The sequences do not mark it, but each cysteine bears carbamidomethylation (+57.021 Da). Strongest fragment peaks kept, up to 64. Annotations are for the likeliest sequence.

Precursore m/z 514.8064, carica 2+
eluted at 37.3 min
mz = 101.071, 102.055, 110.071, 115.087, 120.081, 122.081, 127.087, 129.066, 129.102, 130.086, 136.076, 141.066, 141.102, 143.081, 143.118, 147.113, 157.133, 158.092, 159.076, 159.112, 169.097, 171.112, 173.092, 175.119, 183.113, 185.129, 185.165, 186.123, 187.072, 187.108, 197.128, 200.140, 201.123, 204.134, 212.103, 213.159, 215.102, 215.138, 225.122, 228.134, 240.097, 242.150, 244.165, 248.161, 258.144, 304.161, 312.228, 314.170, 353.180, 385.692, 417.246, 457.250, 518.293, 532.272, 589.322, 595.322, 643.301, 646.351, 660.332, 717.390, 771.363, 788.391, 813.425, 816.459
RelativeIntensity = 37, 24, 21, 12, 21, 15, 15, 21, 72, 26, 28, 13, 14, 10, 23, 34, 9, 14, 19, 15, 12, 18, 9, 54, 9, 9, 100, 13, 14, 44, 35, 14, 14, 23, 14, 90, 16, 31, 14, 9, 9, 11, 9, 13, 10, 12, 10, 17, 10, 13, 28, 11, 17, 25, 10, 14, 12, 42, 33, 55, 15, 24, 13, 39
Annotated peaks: y1 = 147.113, y2 = 204.134, y5 = 417.246, y6 = 518.293, y8 = 646.351, y9 = 717.390, y10 = 816.459, b2 = 213.159, b3 = 312.228, y1-18 = 129.102, y1-17 = 130.086, y2-18 = 186.123, y2-17 = 187.108, a2 = 185.165, int(VAG) = 228.134
Leading candidate: VLVAGATGGVGK
Confidence in the match: confident
Mods: none
Calculated monoisotopic mass: 1027.6026 Da
Intensity explained: 42%
Bonds covered: 7 of 11
Taxon: Chlorella vulgaris

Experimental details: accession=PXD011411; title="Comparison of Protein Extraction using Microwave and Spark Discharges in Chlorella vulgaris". The sample was sourced from Chlorella vulgaris. The protease used was trypsin. Spectra were acquired by HCD fragmentation; the instrument was Q Exactive.